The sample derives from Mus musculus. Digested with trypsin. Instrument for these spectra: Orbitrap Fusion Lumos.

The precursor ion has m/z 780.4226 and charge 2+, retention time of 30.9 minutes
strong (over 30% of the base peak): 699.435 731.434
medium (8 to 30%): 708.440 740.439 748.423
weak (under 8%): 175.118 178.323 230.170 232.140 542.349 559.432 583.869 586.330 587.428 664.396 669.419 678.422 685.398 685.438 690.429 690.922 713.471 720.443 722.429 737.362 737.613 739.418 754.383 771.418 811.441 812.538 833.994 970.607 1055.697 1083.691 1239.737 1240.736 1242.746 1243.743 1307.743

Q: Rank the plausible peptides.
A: [+229.1629]-K[+229.1629]GS[+79.9663]VSALM[+15.9949]GR
Certainty: 90%
Lower-ranked matches: [+229.1629]-K[+229.1629]GSVS[+79.9663]ALM[+15.9949]GR - 5%
Positional isomers that this scan does not fully resolve.

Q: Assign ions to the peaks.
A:
ion	m/z
y(1)	175.118
y(2)	232.140
b(1)	587.428
b(3)	811.441
y(6)-CH4SO	586.330
y(7)-CH4SO	685.398
b(3)-H3PO4	713.471
b(4)-H3PO4	812.538
b(6)-H3PO4	970.607
b(7)-H3PO4	1083.691
b(7)-H3PO4²⁺	542.349
a(1)	559.432
prec-H3PO4²⁺	731.434
prec-CH4SO²⁺	748.423
prec-H2O²⁺	771.418
intact tag	230.170

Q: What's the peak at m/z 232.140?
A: m/z 232.140 is due to y(2), that is, the last 2 residues (GR), charge 1+.

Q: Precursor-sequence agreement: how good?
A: Taking 780.4227 as the calculated m/z, the error equals -0.1 ppm.